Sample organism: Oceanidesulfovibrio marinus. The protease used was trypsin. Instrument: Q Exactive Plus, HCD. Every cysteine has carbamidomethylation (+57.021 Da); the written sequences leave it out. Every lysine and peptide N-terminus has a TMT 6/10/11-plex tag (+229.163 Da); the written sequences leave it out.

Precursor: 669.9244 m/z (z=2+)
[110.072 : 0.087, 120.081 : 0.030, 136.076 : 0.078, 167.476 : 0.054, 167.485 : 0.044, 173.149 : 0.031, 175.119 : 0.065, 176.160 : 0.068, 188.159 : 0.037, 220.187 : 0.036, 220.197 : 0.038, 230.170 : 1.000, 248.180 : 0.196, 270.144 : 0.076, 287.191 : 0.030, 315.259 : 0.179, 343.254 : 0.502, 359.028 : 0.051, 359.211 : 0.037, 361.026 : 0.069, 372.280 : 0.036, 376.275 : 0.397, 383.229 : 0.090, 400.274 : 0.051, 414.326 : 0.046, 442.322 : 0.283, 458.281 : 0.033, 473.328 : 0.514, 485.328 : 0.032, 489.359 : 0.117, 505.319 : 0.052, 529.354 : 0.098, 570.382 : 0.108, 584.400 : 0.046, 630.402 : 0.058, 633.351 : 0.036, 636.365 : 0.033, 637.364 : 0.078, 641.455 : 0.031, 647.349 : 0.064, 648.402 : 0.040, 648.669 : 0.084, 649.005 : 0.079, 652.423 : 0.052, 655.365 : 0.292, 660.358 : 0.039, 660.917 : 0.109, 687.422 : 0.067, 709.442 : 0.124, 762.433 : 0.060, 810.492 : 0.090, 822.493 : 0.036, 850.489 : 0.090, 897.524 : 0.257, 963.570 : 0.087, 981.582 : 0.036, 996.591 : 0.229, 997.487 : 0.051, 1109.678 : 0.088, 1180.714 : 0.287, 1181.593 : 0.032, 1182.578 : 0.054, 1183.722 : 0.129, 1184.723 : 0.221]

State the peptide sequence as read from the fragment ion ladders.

The precursor's neutral mass is 1337.834 Da, given m/z 669.9244 and charge 2+.

The y ions, taken from the C-terminus, build up from water plus a proton (19.018):
y1 376.275: +357.257 = K(+229.16)
y2 489.359: +113.084 = L/I
y3 652.423: +163.064 = Y
y4 709.442: +57.019 = G
y5 810.492: +101.050 = T
y6 897.524: +87.032 = S
y7 996.591: +99.067 = V
Gap from the last y ion to MH+: 342.25 = L/I with the terminal +229.16

Reading from the N-terminal end, the b series starts at a proton (1.007):
b1 343.254: +342.247 = L/I with the terminal +229.16
b2 442.322: +99.068 = V
b3 529.354: +87.032 = S
b4 630.402: +101.048 = T
b5 687.422: +57.020 = G
b6 850.489: +163.067 = Y
b7 963.570: +113.081 = L/I
Spacing between the final b ion and MH+ minus water: 357.26 = K(+229.16)

Matched to LVSTGYLK, 1337.832 Da calc. The ladders do not distinguish L from I.

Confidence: almost certain, 99%
Peak annotations:
376.275  y1
489.359  y2
652.423  y3
709.442  y4
810.492  y5
897.524  y6
996.591  y7
343.254  b1
442.322  b2
529.354  b3
630.402  b4
687.422  b5
850.489  b6
963.570  b7
315.259  a1
414.326  a2
822.493  a6
660.917  p-H2O^2
136.076  imm. Y
230.170  cleaved tag